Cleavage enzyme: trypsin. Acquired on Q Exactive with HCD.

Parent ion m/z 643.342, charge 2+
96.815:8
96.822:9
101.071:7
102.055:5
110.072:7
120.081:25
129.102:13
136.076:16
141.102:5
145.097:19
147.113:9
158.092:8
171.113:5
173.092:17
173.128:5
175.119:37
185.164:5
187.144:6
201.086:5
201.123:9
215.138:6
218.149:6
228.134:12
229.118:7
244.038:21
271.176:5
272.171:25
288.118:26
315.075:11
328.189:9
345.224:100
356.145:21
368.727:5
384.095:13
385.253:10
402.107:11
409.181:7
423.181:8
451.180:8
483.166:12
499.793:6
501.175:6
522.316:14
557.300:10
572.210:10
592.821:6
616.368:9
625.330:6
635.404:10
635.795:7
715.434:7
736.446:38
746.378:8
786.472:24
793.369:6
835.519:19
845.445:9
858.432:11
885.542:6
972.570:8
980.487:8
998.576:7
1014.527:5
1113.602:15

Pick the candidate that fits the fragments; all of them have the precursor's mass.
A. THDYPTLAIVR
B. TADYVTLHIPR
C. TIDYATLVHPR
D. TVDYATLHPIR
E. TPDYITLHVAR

B fits best. Compare the matched b and y ions: 3 for A, 17 for B, 5 for C, 8 for D and 4 for E.

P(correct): 0.90
Ions assigned: 110.072 (immonium H) | 136.076 (immonium Y) | 145.097 (a2) | 158.092 (y1-NH3) | 173.092 (b2) | 175.119 (y1) | 272.171 (y2) | 288.118 (b3) | 368.727 (y6(2+)) | 385.253 (y3) | 451.180 (b4) | 499.793 (y8(2+)) | 522.316 (y4) | 557.300 (y9(2+)) | 592.821 (y10(2+)) | 635.404 (y5) | 736.446 (y6) | 746.378 (b7-H2O) | 835.519 (y7) | 998.576 (y8) | 1014.527 (b9) | 1113.602 (y9)